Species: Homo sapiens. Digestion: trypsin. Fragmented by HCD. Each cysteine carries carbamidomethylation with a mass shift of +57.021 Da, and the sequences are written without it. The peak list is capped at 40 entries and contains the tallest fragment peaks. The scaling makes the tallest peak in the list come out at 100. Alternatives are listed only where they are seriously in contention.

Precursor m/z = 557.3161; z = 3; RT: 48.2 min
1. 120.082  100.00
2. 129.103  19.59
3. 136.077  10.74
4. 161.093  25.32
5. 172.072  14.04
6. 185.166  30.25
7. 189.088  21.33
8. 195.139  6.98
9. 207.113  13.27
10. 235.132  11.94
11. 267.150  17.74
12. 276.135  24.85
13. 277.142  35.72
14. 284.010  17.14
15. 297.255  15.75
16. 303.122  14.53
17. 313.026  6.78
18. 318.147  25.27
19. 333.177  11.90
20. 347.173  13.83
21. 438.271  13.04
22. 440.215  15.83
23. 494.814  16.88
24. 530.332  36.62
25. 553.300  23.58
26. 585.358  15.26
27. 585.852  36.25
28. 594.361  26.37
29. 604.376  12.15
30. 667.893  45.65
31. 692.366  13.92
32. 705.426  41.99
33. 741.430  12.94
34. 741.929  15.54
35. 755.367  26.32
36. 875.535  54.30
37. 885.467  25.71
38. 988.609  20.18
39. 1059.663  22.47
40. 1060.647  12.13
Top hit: TSFFQALGITTKISR, 99%
Calculated monoisotopic mass: 1668.9199 Da | Measured neutral mass: 1668.926 Da | Order not shown by the fragments: T1-S2, G8-I9, T11-R15
Interpreted peaks:
immonium F	120.082
a2	161.093
b2	189.088
internal-FQ	276.135
b3-18	318.147
internal-FQA	347.173
y8^2	438.271
y9^2	494.814
y10^2	530.332
y11-18^2	585.358
y11-17^2	585.852
y11^2	594.361
y5	604.376
y12^2	667.893
y6	705.426
y13^2	741.430
y13^2 isotope	741.929
y8	875.535
y10	1059.663